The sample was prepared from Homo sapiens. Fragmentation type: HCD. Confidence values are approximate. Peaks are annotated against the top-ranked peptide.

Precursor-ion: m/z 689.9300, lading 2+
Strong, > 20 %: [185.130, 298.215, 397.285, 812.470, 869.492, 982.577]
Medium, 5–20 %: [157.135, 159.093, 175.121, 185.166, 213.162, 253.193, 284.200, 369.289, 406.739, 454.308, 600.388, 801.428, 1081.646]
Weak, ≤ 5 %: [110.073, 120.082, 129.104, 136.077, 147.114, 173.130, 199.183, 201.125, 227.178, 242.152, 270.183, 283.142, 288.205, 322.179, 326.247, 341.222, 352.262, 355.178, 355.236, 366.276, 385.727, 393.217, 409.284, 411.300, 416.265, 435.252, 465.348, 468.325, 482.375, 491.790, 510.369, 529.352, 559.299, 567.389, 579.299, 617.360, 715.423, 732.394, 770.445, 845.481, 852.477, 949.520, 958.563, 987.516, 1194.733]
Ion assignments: 869.492 y8, 982.577 y9, 298.215 b3, 812.470 y7, 185.130 b2, 397.285 b4, 600.388 y5, 1081.646 y10, 369.289 a4, 213.162 internal LV, 157.135 a2, 185.166 internal LV-CO, 175.121 y1, 406.739 y7++, 326.247 internal LLV, 1194.733 y11, 355.236 internal IQL, 715.423 y6, 199.183 internal LL-CO, 416.265 y3, 529.352 y4, 227.178 internal LL, 510.369 b5, 491.790 y9++, 435.252 y8++, 288.205 y2, 482.375 a5, 242.152 internal IQ, 270.183 internal VLG, 567.389 b6
Candidates: {"ALLVLGPDAIQLR": 0.99}
Share of listed intensity explained: 81% | Backbone bonds with an ion: 11 of 12 | Species: Homo sapiens | Observed mass: 1377.845 Da | Residues the ladder does not order: A1-L2